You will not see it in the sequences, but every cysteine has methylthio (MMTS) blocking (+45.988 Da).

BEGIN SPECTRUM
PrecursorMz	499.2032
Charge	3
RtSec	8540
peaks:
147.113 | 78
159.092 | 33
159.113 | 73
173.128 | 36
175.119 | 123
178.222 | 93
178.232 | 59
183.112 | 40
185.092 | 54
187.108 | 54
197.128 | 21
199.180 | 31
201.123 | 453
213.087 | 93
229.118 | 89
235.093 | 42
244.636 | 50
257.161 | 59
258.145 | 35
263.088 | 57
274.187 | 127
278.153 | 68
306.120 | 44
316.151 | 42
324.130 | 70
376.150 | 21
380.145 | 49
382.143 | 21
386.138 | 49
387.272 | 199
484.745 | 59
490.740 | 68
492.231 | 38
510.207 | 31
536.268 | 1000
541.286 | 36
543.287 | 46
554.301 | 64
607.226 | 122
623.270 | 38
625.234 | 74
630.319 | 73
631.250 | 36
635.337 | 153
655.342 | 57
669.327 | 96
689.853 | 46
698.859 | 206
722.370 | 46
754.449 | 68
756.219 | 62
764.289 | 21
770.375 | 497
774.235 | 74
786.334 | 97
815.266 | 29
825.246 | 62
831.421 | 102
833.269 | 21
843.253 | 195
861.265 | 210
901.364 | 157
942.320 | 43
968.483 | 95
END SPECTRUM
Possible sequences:
1. EGHWDCSVCLVR (confidence 99%)
Error: +0.1 ppm
Matched intensity: 46%
Bonds covered: 9 of 11
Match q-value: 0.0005
Protein match: E3 SUMO-protein ligase RanBP2 (Ranbp2, Q9ERU9)
Position in protein: 1411-1422
Species: Mus musculus
Residues the ladder does not order: E1-H3
Ions assigned: 175.119 [y(1)]; 274.187 [y(2)]; 387.272 [y(3)]; 536.268 [y(4)]; 635.337 [y(5)]; 722.370 [y(6)]; 324.130 [b(3)]; 510.207 [b(4)]; 625.234 [b(5)]; 774.235 [b(6)]; 861.265 [b(7)]; 257.161 [y(2)-NH3]; 306.120 [b(3)-H2O]; 607.226 [b(5)-H2O]; 756.219 [b(6)-H2O]; 843.253 [b(7)-H2O]; 942.320 [b(8)-H2O]; 833.269 [a(7)]; 159.113 [int SV-CO]; 187.108 [int SV]; 235.093 [int CL-CO]; 263.088 [int CL]; 159.092 [immonium W]

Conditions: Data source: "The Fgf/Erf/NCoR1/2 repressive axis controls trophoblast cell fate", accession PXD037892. The specimen is from Mus musculus. Sample details: strain: TSGFP trophoblast stem cell line; material: trophoblast stem cells; genotype: Tbl1x-3xFlag overexpression; treatment: PD0325901; dose: 3 µM; extract: anti-FLAG co-immunoprecipitation of nuclear extract, on-bead digest; method: Orbitrap Fusion Lumos. Proteins were subjected to digestion with trypsin. Which fragmentation method? HCD.